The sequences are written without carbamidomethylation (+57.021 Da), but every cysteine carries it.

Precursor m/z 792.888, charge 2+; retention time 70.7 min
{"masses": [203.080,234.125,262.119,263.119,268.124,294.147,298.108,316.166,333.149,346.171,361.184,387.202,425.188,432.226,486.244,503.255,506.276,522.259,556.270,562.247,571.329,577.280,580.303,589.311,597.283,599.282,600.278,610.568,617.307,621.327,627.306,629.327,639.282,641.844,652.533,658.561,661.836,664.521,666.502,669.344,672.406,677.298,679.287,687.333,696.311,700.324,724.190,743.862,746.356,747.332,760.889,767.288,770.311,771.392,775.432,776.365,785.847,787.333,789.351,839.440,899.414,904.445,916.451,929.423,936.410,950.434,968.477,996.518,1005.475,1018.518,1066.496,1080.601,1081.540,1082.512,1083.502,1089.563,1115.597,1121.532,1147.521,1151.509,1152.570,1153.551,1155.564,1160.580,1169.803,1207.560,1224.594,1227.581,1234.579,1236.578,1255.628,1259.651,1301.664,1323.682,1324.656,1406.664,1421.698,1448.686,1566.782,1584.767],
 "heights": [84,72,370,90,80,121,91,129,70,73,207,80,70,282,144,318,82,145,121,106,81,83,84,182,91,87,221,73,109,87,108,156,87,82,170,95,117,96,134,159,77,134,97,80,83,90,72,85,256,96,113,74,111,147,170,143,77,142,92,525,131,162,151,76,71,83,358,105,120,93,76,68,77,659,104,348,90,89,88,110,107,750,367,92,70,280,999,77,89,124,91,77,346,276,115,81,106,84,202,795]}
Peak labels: y2 +M[Oxidation]K = 294.15 | y4 +DL = 522.26 | y7 +GLF = 839.44 | y8 +Q[Deamidated] = 968.48 | y9 +N = 1082.51 | y10 +A = 1153.55 | y10²⁺ = 577.28 | y11 +A = 1224.59 | y12 +V = 1323.68 | b2 +FN = 262.12 | b3 +V = 361.18 | b4 +A = 432.23 | b5 +A = 503.26 | b6 +N = 617.31 | b7 +Q[Deamidated] = 746.36 | b9 +GL = 916.45 | y7-CH4SO = 775.43 | y9-CH4SO = 1018.52 | y10-CH4SO = 1089.56 | y11-NH3 = 1207.56 | b5-NH3 = 486.24 | b6-H2O = 599.28 | b6-NH3 = 600.28 | b9-NH3 = 899.41 | a2 = 234.13 | a6 = 589.31 | precursor-CH4SO²⁺ = 760.89 | precursor = 1584.77
Proposed sequence: FNVAANQ[Deamidated]GLFDLM[Oxidation]K (high)
PTMs: deamidation on Q7 and oxidation on M13 | Chemical formula: C71H109N17O22S | Matched intensity: 52% | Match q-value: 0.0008

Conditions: Digest: trypsin. The mass spectrometer used for acquisition was timsTOF Pro.